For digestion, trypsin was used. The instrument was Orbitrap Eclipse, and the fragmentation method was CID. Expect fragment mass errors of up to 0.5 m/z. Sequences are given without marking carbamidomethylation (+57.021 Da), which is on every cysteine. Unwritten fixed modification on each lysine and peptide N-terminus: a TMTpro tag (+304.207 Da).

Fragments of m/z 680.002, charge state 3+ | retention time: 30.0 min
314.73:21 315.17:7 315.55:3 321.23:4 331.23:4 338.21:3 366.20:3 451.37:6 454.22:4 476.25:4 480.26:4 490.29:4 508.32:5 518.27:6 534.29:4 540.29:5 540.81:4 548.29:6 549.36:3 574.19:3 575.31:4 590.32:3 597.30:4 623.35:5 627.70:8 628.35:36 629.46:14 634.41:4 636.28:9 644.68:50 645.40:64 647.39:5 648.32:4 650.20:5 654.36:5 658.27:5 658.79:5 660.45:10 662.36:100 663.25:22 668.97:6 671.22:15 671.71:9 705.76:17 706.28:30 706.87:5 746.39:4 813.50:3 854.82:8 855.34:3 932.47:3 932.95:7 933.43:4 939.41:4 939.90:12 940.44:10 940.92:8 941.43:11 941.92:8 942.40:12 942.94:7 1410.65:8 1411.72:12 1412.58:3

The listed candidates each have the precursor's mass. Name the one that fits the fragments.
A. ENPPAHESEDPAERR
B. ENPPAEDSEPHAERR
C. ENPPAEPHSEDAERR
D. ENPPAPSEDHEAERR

ENPPAHESEDPAERR, choice A.

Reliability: 99%
Ion assignments: 331.23: y2, 628.35: y5, 480.26: y8^2+, 548.29: b2, 645.40: b3, 813.50: b5, 540.29: b7^2+, 1410.65: b10, 706.28: b10^2+, 941.43: y8-H2O, 942.40: y8-NH3, 933.43: b6-NH3, 314.73: y5^2+ or y8-H2O^3+, 549.36: b2 M+1, 629.46: y5 M+1